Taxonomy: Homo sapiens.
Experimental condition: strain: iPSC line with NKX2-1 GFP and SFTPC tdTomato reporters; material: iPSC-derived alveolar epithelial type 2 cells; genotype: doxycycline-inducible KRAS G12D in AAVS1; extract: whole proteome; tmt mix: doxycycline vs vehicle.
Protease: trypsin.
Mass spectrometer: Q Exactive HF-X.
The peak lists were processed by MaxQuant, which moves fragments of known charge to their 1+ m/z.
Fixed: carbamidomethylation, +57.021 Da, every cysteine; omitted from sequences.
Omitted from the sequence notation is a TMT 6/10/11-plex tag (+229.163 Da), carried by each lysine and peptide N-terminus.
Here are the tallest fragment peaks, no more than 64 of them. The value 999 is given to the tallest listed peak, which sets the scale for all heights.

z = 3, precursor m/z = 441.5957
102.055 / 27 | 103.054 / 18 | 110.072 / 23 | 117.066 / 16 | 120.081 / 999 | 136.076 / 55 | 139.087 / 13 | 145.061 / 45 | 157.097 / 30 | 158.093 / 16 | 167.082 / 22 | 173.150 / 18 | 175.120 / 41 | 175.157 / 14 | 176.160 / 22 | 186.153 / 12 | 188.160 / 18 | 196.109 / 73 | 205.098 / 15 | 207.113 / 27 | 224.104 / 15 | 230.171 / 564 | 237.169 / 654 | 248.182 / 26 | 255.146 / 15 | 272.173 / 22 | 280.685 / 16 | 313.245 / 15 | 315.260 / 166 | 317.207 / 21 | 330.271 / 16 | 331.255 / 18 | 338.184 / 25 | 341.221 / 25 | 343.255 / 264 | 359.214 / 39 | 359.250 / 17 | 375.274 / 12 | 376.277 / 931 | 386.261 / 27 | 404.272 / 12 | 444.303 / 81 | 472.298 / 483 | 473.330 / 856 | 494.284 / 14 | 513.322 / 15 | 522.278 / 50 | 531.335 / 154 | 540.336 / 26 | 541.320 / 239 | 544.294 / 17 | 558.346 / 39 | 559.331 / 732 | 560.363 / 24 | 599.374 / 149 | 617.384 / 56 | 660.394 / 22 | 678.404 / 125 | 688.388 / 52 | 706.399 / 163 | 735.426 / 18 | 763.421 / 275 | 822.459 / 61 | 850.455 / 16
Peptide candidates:
1) IESFGSPK | near certain
Modified residues: only the fixed ones
Cleavages seen: 7 of 7
From protein: E3 SUMO-protein ligase RanBP2 (RANBP2, P49792)
Location: 3202-3209
Precursor neutral mass: 1321.765 Da
Order not fixed by the main ion series: none
Ion assignments:
102.055 → immonium E
117.066 → internal GS-CO
120.081 → immonium F
145.061 → internal GS
205.098 → internal FG
230.171 → tag ion
237.169 → y2^2
272.173 → y3-NH3^2
280.685 → y3^2
315.260 → a1
343.255 → b1
359.250 → y1-NH3
376.277 → y1
444.303 → a2
472.298 → b2
473.330 → y2
531.335 → a3
541.320 → b3-H2O
559.331 → b3
560.363 → y3
599.374 → y4-H2O
617.384 → y4
678.404 → a4
688.388 → b4-H2O
706.399 → b4
735.426 → a5
763.421 → b5
822.459 → a6
850.455 → b6